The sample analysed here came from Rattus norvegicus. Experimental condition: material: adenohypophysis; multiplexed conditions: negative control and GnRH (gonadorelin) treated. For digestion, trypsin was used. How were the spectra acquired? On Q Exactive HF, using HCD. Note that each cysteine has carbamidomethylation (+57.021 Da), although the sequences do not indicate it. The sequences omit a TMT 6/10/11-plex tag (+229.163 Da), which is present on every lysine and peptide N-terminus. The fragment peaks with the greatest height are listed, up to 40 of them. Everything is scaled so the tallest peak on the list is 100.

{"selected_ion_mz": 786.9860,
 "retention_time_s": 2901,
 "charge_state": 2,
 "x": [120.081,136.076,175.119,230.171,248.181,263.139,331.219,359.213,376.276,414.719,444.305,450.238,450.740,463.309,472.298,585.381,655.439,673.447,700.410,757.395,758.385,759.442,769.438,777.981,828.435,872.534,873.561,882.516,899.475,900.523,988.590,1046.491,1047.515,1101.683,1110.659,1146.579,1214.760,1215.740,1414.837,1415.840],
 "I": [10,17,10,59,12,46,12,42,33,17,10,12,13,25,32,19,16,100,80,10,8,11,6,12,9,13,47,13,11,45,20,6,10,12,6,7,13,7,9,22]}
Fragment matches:
376.276 → y1+ +K
463.309 → y2+ +S
673.447 → y4+ +PL
873.561 → y6+ +SL
988.590 → y7+ +D
1101.683 → y8+ +L
1214.760 → y9+ +L
359.213 → b1+ +E
472.298 → b2+ +L
585.381 → b3+ +L
700.410 → b4+ +D
900.523 → b6+ +SL
1110.659 → b8+ +PL
655.439 → y4-H2O+
769.438 → b5-H2O+
882.516 → b6-H2O+
331.219 → a1+
444.305 → a2+
872.534 → a6+
777.981 → parent-H2O++
230.171 → tag ion
Candidates, best first: {"ELLDSLPLSK": 0.99}
PTMs: only the fixed ones | Matched intensity: 71% | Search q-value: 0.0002 | From protein: CDC16 cell division cycle 16 homolog (S. cerevisiae) (Cdc16, Q4V884)